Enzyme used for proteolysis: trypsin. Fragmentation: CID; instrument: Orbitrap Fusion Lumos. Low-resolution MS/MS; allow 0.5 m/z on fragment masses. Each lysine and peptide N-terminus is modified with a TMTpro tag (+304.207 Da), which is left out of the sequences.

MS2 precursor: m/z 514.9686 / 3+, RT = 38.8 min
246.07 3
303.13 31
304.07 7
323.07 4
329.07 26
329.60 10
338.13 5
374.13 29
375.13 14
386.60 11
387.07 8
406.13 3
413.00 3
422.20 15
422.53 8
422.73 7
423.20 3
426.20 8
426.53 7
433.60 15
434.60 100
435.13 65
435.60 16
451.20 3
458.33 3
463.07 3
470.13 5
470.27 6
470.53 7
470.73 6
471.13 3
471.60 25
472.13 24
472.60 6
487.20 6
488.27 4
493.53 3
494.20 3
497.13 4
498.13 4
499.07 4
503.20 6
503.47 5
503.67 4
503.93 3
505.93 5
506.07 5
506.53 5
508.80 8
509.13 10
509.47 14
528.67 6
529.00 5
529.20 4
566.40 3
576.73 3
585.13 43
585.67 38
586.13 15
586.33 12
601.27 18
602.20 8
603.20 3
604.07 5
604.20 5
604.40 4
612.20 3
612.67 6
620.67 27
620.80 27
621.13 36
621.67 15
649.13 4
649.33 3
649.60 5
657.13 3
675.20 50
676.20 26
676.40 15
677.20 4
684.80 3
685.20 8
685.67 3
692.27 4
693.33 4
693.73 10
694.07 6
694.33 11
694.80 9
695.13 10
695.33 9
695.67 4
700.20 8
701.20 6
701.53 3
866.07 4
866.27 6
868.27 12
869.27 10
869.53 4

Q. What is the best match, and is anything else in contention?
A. TPTAPAVNLAGAR
ID confidence: 0.99

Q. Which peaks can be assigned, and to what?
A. 246.07: y2 +AR, 303.13: y3 +G, 374.13: y4 +A, 487.20: y5 +L, 601.27: y6 +N, 434.60: y9(2+) +PAV, 406.13: b1 +T, 503.20: b2 +P, 604.20: b3 +T, 675.20: b4 +A, 422.20: b6(2+) +PA, 585.13: b9(2+) +VNL, 621.13: b10(2+) +A, 509.13: parent-H2O(3+), 602.20: y6 M+1, 676.20: b4 M+1